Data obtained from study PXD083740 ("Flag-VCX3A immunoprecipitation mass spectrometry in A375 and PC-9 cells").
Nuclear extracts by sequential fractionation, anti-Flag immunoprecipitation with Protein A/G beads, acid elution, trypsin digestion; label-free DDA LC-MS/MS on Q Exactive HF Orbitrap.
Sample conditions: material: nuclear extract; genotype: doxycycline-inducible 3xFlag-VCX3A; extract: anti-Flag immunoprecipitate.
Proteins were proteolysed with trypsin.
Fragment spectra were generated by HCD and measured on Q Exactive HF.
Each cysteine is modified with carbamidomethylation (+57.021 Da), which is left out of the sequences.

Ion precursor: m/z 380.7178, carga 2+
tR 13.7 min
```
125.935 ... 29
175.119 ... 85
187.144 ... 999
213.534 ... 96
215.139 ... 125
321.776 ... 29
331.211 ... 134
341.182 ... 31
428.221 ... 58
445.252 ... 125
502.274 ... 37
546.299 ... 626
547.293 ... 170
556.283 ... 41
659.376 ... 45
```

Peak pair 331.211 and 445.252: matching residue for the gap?
Spacing 114.041 -> asparagine (N), residue mass 114.043.

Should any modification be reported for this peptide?
No.

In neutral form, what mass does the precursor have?
759.421 Da, i.e. (m/z − 1.00728) × 2.

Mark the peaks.
- 175.119: y1+
- 187.144: a2+
- 215.139: b2+
- 331.211: y3+
- 428.221: y4-NH3+
- 445.252: y4+
- 546.299: y5+

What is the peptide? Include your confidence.
TLTNGVR
Assignment confidence: very strong

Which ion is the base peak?
The signal at m/z 187.144 is annotated a2+: the first 2 residues (TL), charge 1+, minus CO.

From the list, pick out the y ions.
y1, y3, y4 and y5.